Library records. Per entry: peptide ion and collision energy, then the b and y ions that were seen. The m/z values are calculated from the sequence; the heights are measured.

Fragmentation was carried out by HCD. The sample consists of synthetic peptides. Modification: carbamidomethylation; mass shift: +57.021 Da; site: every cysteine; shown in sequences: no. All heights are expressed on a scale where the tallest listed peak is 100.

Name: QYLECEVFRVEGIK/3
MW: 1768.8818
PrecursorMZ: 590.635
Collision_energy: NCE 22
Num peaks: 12
147.1128 5 y(1)
292.1292 11 b(2)
317.2183 2 y(3)
351.2189 2 y(6)++
424.7531 7 y(7)++
474.2873 7 y(8)++
538.8086 15 y(9)++
618.8239 93 y(10)++
683.3452 100 y(11)++
739.8872 71 y(12)++
821.4189 9 y(13)++
922.3975 5 b(7)

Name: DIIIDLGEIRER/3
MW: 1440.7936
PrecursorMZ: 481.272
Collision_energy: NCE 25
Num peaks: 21
175.1190 1 y(1)
229.1183 15 b(2)
287.1770 1 y(4)++
304.1616 1 y(2)
342.2024 4 b(3)
351.6983 1 y(5)++
380.2090 1 y(6)++
436.7511 11 y(7)++
455.2864 1 b(4)
460.2627 1 y(3)
494.2645 20 y(8)++
550.8066 51 y(9)++
570.3134 1 b(5)
573.3467 1 y(4)
607.3486 100 y(10)++
663.8906 1 y(11)++
683.3974 1 b(6)
702.3893 1 y(5)
759.4108 1 y(6)
872.4948 1 y(7)
987.5218 1 y(8)

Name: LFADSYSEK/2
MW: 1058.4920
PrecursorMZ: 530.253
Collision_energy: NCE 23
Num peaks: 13
147.1128 2 y(1)
261.1598 47 b(2)
276.1554 1 y(2)
332.1969 7 b(3)
363.1874 2 y(3)
400.1771 1 y(7)++
447.2238 2 b(4)
473.7113 9 y(8)++
526.2507 6 y(4)
613.2828 7 y(5)
728.3098 16 y(6)
799.3469 100 y(7)
946.4153 21 y(8)

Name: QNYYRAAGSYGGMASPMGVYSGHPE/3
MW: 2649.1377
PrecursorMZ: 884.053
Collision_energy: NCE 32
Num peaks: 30
243.1088 8 b(2)
245.1132 33 y(2)
382.1721 8 y(3)
406.1721 4 b(3)
439.1936 4 y(4)
526.2256 17 y(5)
537.2397 38 y(10)++
580.7557 9 y(11)++
616.2742 7 y(12)++
616.2782 7 b(11)++
644.7889 27 b(12)++
689.2889 34 y(6)
710.3052 8 y(14)++
710.3091 8 b(13)++
788.3574 7 y(7)
845.3788 39 y(8)
867.4108 11 b(7)
924.4323 3 b(8)
976.4193 23 y(9)
1011.4643 12 b(9)
1073.4720 100 y(10)
1160.5040 37 y(11)
1174.5276 7 b(10)
1231.5413 23 y(12)
1231.5491 23 b(11)
1288.5706 28 b(12)
1419.6031 10 y(14)
1419.6110 10 b(13)
1490.6481 8 b(14)
1577.6802 12 b(15)

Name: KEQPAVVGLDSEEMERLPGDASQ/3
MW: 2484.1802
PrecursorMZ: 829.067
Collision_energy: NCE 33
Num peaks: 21
147.0764 100 y(1)
234.1084 64 y(2)
258.1448 8 b(2)
305.1456 7 y(3)
386.2034 50 b(3)
554.2933 17 b(5)
574.2467 97 y(6)
653.3617 51 b(6)
687.3308 12 y(7)
752.4301 30 b(7)
809.4516 21 b(8)
843.4319 11 y(8)
899.9356 52 b(16)++
922.5356 9 b(9)
956.4777 26 b(17)++
972.4745 8 y(9)
1037.5626 7 b(10)
1091.0282 24 b(20)++
1103.5150 11 y(10)
1126.5468 7 b(21)++
1232.5576 7 y(11)

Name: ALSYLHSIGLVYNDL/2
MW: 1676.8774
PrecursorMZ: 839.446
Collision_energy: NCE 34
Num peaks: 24
132.1019 13 y(1)
185.1284 21 b(2)
247.1288 41 y(2)
272.1605 13 b(3)
361.1718 26 y(3)
435.2238 13 b(4)
471.7558 5 b(9)++
524.2351 14 y(4)
528.2979 3 b(10)++
548.3079 11 b(5)
623.3035 3 y(5)
685.3668 48 b(6)
736.3876 2 y(6)
772.3988 55 b(7)
885.4828 26 b(8)
906.4931 1 y(8)
942.5043 100 b(9)
1055.5884 90 b(10)
1130.5841 2 y(10)
1154.6569 58 b(11)
1317.7201 8 b(12)
1431.7631 2 b(13)
1493.7634 2 y(13)
1546.7900 2 b(14)

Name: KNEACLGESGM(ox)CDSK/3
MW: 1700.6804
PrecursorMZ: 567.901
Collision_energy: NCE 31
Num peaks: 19
147.1128 34 y(1)
234.1448 33 y(2)
302.1314 11 b(5)++
349.1718 9 y(3)
357.1333 9 y(6)++
387.1842 8 b(7)++
400.6493 39 y(7)++
443.2249 18 b(4)
509.2024 23 y(4)
550.2233 11 y(10)++
603.2555 99 b(5)
656.2379 22 y(5)
713.2593 64 y(6)
716.3396 36 b(6)
773.3610 37 b(7)
800.2913 100 y(7)
902.4036 30 b(8)
929.3339 27 y(8)
986.3553 37 y(9)

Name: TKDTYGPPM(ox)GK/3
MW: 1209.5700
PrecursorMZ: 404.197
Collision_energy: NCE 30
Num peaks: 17
147.1128 3 y(1)
204.1343 6 y(2)
224.6149 1 y(4)++
230.1499 6 b(2)
273.1412 33 y(5)++
301.6520 3 y(6)++
345.1768 6 b(3)
351.1697 11 y(3)
383.1836 1 y(7)++
446.2245 14 b(4)
448.2224 100 y(4)
491.2209 1 y(9)++
545.2752 40 y(5)
555.2684 1 y(10)++
602.2966 32 y(6)
609.2878 1 b(5)
666.3093 15 b(6)

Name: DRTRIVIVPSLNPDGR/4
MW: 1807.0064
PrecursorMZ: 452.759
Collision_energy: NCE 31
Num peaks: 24
175.1190 4 y(1)
222.6137 24 y(4)++
232.1404 37 y(2)
265.1457 1 b(4)++
272.1353 1 b(2)
279.6352 3 y(5)++
321.6877 1 b(5)++
347.1674 13 y(3)
371.2219 2 b(6)++
427.7640 11 b(7)++
444.2201 59 y(4)
455.6051 1 b(12)+++
477.2982 46 b(8)++
525.8246 6 b(9)++
529.2841 1 b(4)
558.2631 16 y(5)
569.3406 100 b(10)++
625.8826 25 b(11)++
671.3471 1 y(6)
682.9041 10 b(12)++
758.3792 1 y(7)
854.5207 1 b(7)
953.5891 1 b(8)
1137.6738 1 b(10)

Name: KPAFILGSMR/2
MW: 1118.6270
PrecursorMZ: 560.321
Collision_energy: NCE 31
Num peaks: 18
175.1190 5 y(1)
226.1550 14 b(2)
279.1759 14 b(5)++
297.1921 5 b(3)
306.1594 1 y(2)
393.1915 2 y(3)
444.2605 6 b(4)
450.2129 23 y(4)
496.2733 36 y(9)++
557.3446 6 b(5)
563.2970 35 y(5)
670.4286 3 b(6)
676.3810 28 y(6)
814.4822 1 b(8)
823.4495 42 y(7)
894.4866 51 y(8)
945.5226 2 b(9)
991.5394 100 y(9)

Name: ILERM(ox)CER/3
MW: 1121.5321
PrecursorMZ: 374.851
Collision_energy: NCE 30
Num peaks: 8
175.1190 72 y(1)
227.1754 3 b(2)
304.1616 4 y(2)
384.1680 15 y(5)++
448.6893 62 y(6)++
464.1922 8 y(3)
505.2313 100 y(7)++
611.2276 4 y(4)

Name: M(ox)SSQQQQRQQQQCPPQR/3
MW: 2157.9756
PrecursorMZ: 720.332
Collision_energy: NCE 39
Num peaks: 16
175.1190 31 y(1)
235.0747 45 b(2)
400.2303 20 y(3)
497.2831 100 y(4)
657.3137 32 y(5)
663.3282 18 y(10)++
727.3575 22 y(11)++
785.3723 25 y(6)
791.3868 29 y(12)++
855.4161 23 y(13)++
913.4308 19 y(7)
919.4454 13 y(14)++
962.9614 22 y(15)++
1006.4774 14 y(16)++
1041.4894 10 y(8)
1169.5480 13 y(9)